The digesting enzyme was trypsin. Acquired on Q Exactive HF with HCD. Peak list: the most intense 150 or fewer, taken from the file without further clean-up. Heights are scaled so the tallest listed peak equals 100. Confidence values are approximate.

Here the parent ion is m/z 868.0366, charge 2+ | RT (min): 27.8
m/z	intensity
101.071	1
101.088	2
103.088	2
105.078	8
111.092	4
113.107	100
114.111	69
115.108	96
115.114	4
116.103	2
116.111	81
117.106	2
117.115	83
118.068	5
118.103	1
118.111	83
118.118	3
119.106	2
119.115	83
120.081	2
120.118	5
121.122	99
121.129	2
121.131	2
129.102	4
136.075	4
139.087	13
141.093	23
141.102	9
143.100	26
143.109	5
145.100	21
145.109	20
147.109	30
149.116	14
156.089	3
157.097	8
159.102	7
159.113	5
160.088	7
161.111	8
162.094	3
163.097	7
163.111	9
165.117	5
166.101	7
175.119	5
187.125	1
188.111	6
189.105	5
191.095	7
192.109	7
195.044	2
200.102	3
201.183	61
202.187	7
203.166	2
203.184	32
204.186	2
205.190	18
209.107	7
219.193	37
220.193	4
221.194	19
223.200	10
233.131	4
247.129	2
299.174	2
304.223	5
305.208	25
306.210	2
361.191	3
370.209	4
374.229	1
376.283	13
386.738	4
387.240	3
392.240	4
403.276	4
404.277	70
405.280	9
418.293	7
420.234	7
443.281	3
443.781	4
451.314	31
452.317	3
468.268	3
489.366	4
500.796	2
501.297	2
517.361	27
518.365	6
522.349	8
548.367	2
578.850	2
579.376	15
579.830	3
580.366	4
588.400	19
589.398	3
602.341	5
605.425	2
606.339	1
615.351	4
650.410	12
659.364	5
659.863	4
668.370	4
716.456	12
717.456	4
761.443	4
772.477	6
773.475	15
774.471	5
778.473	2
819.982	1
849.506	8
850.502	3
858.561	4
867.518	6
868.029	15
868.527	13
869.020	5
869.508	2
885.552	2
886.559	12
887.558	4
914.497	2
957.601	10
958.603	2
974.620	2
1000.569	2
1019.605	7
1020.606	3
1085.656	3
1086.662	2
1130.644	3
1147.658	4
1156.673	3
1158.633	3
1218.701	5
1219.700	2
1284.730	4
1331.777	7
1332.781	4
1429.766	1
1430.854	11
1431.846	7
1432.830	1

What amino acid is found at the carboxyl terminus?
It is lysine (K).

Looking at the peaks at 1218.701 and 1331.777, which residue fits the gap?
They sit 113.076 apart, and that matches leucine or isoleucine (L/I) (residue mass 113.084).

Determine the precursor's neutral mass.
Subtract 1.00728 from the m/z and multiply the result by 2: 1734.059 Da.

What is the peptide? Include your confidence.
#1 (+304.21)-VLAQGLAQAGAK(+304.21) | very high

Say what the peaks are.
101.07 imm. Q
113.11 tag reporter
114.11 tag reporter
115.11 tag reporter
115.11 tag reporter
116.10 tag reporter
116.11 tag reporter
117.11 tag reporter
117.12 tag reporter
118.10 tag reporter
118.11 tag reporter
118.12 tag reporter
119.11 tag reporter
119.12 tag reporter
120.12 tag reporter
121.12 tag reporter
200.10 internal AGA
305.21 whole tag
306.21 whole tag isotope
376.28 a1
404.28 b1
405.28 b1 isotope
451.31 y1
452.32 y1 isotope
489.37 a2
517.36 b2
518.37 b2 isotope
522.35 y2
579.38 y3
588.40 b3
589.40 b3 isotope
650.41 y4
716.46 b4
717.46 b4 isotope
761.44 y5-NH3
773.48 b5
774.47 b5 isotope
778.47 y5
849.51 y6
858.56 a6
868.03 parent 2+
868.53 parent 2+ isotope
886.56 b6
887.56 b6 isotope
957.60 b7
958.60 b7 isotope
1019.61 y8
1020.61 y8 isotope
1085.66 b8
1086.66 b8 isotope
1130.64 y9-NH3
1147.66 y9
1156.67 b9
1218.70 y10
1219.70 y10 isotope
1284.73 b11
1331.78 y11
1332.78 y11 isotope